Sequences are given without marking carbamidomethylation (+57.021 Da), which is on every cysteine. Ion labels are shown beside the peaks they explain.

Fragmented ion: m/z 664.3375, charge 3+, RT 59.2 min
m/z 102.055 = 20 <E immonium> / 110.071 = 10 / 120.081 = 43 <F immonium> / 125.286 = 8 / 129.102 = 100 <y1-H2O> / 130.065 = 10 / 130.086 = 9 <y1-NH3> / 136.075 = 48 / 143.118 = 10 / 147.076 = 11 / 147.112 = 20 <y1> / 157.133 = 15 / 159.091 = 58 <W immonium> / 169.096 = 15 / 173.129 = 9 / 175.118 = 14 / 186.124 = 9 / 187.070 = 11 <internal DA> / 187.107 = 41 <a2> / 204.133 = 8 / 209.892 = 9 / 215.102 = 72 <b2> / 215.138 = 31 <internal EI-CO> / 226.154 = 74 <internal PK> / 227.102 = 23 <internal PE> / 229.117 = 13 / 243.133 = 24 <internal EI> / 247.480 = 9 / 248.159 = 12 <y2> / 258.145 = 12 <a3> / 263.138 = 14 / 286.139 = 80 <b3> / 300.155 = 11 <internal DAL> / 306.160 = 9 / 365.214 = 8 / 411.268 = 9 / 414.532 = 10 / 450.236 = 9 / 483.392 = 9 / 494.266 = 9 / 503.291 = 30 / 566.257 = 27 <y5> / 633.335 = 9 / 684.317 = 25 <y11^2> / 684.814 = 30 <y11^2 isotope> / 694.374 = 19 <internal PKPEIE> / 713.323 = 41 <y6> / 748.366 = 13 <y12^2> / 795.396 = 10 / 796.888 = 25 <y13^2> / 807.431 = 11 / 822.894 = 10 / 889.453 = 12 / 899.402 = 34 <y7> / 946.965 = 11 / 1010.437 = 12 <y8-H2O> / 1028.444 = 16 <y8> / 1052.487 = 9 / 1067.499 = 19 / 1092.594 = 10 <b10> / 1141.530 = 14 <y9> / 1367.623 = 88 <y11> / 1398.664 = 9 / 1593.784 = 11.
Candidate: VDALPKPEIEWFCGTTK 0.99
Mods: only the fixed ones
Monoisotopic mass: 1989.9870 Da
Mass error: +1.8 ppm
Explained intensity: 70%
Backbone bonds with an ion: 12 of 16
Protein match: Titin-like isoform X3 (LOC116288075, A0A6P8HDK5)
Position in protein: 5645-5661
Precursor neutral mass: 1989.991 Da

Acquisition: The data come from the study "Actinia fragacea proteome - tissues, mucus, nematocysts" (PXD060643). The sample was prepared from Actinia fragacea. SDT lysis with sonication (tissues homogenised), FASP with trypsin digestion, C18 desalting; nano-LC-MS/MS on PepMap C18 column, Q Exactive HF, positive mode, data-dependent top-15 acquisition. Sample details: extract: SDT buffer protein extract, trypsin digest. Proteins were subjected to digestion with trypsin. Recorded on Q Exactive HF.